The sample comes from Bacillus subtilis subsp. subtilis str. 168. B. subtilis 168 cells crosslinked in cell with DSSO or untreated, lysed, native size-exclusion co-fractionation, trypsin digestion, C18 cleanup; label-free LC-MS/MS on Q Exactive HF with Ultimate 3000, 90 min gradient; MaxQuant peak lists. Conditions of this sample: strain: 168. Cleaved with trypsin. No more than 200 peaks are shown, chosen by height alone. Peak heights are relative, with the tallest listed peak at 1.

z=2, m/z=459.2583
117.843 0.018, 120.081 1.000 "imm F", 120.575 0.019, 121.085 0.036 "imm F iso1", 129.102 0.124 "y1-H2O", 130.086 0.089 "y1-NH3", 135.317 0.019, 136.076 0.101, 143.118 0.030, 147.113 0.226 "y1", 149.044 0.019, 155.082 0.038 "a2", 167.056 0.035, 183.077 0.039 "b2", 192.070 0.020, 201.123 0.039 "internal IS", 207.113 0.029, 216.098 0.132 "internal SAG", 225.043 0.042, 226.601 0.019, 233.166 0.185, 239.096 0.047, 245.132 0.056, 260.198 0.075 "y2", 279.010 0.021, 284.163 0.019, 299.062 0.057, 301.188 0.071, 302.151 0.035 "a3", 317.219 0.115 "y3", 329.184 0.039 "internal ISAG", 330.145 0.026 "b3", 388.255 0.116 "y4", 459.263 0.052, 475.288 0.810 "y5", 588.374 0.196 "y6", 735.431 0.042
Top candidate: (pyro)-QAFISAGLK
Conf.: 99%
Modifications: cyclisation to pyroglutamate on the N-terminus
Formula: C43H68N10O12
Calculated monoisotopic mass: 916.5018 Da
Precursor mass error: +0.2 ppm
Share of listed intensity explained: 78%
Protein: Diaminopimelate decarboxylase (lysA, P23630)
Position in protein: 50-58
Residues whose order the peaks leave open: Q1-A2